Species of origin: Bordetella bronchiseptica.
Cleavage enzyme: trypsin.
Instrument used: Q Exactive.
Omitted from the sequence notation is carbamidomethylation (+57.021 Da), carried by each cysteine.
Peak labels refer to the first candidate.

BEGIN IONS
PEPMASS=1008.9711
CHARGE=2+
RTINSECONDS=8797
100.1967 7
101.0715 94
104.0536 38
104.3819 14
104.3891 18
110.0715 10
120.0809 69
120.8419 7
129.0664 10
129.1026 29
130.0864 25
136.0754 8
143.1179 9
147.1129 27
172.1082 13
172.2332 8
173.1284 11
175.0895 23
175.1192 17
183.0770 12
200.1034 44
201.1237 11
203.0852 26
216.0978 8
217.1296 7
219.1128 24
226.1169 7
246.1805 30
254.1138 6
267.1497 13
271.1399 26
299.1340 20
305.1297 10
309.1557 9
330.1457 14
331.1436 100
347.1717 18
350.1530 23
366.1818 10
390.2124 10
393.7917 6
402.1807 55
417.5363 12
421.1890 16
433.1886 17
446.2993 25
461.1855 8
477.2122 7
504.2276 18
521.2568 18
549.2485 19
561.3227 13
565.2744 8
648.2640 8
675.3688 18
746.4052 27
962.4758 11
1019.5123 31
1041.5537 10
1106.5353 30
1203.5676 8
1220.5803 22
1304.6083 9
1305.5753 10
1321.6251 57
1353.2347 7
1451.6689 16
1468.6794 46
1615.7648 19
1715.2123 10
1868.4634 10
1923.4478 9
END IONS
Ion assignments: y1 +K 147.1129; y2 +V 246.1805; y4 +TV 446.2993; y5 +D 561.3227; y6 +N 675.3688; y7 +A 746.4052; y9 +SE 962.4758; y10 +G 1019.5123; y11 +S 1106.5353; y12 +N 1220.5803; y13 +T 1321.6251; y14 +F 1468.6794; y15 +F 1615.7648; b2 +MA 203.0852; b3 +Q 331.1436; b4 +A 402.1807; b5 +F 549.2485; y1-H2O 129.1026; y1-NH3 130.0864; y13-NH3 1304.6083; y14-NH3 1451.6689; a2 175.0895; a5 521.2568; internal AQ-CO 172.1082; internal TV-CO 173.1284; internal AQ 200.1034; internal TV 201.1237; internal TN 216.0978; internal AF 219.1128; internal AQA 271.1399; internal QAF 347.1717; internal AFF 366.1818; imm Q 101.0715; imm M 104.0536; imm F 120.0809
Top hit: MAQAFFTNSGSEANDTVVK
P(correct): 99%
Modified residues: none
Elemental formula: C86H133N23O31S
Calculated mass: 2015.9259 Da
Error: +0.9 ppm
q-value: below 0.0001
Observed mass: 2015.928 Da
Order taken from the database: M1-A2, S11-E12, T16-V17